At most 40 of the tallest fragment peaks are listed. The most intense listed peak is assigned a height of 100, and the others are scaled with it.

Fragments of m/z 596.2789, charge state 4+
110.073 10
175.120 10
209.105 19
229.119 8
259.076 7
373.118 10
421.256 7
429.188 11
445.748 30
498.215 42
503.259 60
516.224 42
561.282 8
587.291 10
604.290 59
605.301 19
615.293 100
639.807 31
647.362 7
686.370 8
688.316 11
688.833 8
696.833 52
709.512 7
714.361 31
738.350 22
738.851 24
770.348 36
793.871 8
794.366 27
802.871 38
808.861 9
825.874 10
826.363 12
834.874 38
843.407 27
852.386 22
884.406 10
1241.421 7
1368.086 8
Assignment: HAGYSVVEM(ox)NASDDRSPEVFR - 99%
Mods: oxidation on M9
Mass error: +6.7 ppm
Explained intensity: 83%
Backbone bonds with an ion: 14 of 20
From protein: Chromosome transmission fidelity protein 18 homolog (CHTF18, Q8WVB6)
Residues: 390-410
Measured neutral mass: 2381.086 Da
Stretches of unproven order: H1-A2, G3-Y4, S12-D13, R15-S16, P17-E18, V19-F20
Fragment annotation: imm(H) (110.073), y1 (175.120), b2 (209.105), int. VE (229.119), y3 (421.256), b4 (429.188), y7 2+ (445.748), b5-H2O (498.215), y8 2+ (503.259), b5 (516.224), y10 2+ (604.290), b6 (615.293), y11 2+ (639.807), y5 (647.362), a7 (686.370), y12-NH3 2+ (688.316), y12 2+ (696.833), b7 (714.361), y13-CH4SO 2+ (738.350), y13-CH4SO 2+ isotope (738.851), y13 2+ (770.348), y14-CH4SO 2+ (802.871), y14-H2O 2+ (825.874), y14-NH3 2+ (826.363), y14 2+ (834.874), b8 (843.407), y15 2+ (884.406)

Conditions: Derived from Homo sapiens. Enzymatic digestion was performed using trypsin. Frag. method: HCD.